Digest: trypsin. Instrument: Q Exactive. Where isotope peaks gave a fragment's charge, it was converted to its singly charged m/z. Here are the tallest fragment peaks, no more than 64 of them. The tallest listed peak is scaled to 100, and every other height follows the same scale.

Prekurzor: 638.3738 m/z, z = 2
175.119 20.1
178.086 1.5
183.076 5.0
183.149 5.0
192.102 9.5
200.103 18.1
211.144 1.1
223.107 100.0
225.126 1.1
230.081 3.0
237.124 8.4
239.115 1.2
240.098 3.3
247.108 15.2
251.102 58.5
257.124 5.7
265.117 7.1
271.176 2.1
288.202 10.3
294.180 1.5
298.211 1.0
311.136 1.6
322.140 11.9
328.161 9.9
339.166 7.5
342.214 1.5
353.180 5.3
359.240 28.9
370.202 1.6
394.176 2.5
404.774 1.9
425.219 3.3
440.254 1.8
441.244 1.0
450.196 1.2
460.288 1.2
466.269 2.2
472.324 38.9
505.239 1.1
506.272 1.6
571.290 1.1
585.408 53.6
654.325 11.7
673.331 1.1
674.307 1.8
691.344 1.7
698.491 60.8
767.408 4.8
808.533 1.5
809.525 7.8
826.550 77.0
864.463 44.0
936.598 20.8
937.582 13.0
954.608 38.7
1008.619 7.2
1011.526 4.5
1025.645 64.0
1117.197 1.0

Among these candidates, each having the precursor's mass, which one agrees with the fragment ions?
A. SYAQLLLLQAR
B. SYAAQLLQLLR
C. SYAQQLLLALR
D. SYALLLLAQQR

Selected: C, SYAQQLLLALR. A count of matched b and y ions gives 7 for A, 6 for B, 13 for C and 5 for D.

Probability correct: 99%
What each peak is: 175.119 -> y1+, 200.103 -> int(AQ), 223.107 -> a2+, 251.102 -> b2+, 257.124 -> int(QQ), 271.176 -> y2-NH3+, 288.202 -> y2+, 298.211 -> int(LLA), 322.140 -> b3+, 328.161 -> int(AQQ), 342.214 -> y3-NH3+, 359.240 -> y3+, 441.244 -> int(AQQL), 450.196 -> b4+, 472.324 -> y4+, 585.408 -> y5+, 673.331 -> b6-H2O+, 674.307 -> b6-NH3+, 691.344 -> b6+, 698.491 -> y6+, 809.525 -> y7-NH3+, 826.550 -> y7+, 937.582 -> y8-NH3+, 954.608 -> y8+, 1008.619 -> y9-NH3+, 1025.645 -> y9+